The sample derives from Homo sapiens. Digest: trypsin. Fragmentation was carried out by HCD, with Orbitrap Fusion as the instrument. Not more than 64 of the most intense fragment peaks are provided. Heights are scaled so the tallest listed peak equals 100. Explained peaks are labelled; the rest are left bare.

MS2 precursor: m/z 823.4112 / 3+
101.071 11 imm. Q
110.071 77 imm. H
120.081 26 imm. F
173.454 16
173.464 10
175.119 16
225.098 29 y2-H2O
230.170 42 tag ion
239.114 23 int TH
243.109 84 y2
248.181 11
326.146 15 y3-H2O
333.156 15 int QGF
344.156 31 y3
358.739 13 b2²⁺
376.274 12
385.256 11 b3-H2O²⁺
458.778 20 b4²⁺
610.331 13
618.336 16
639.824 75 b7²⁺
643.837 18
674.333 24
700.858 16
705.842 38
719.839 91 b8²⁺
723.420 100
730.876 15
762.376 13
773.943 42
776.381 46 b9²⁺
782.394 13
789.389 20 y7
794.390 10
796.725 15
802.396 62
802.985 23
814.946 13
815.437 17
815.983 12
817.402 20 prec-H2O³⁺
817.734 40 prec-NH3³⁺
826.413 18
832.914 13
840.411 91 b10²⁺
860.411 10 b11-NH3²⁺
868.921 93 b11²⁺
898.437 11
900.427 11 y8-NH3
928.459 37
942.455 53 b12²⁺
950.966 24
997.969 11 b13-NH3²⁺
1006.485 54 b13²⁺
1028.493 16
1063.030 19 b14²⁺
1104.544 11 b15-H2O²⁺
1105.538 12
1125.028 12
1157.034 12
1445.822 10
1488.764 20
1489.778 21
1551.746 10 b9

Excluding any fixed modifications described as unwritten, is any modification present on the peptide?
Yes: a TMT 6/10/11-plex tag on the N-terminus, a TMT 6/10/11-plex tag on K1, carbamidomethylation on C6 and carbamidomethylation on C8.

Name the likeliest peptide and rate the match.
(tmt)-K(tmt)EAESC(cam)DC(cam)LQGFQLTHS
Match probability: 90%

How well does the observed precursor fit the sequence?
Calculated m/z: 823.4032; error: +9.7 ppm.

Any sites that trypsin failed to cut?
1: after K1.

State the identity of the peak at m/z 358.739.
The peak at m/z 358.739 is the ion b2²⁺, which here means the first 2 residues (KE), charge 2+.

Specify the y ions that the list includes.
y2, y3 and y7.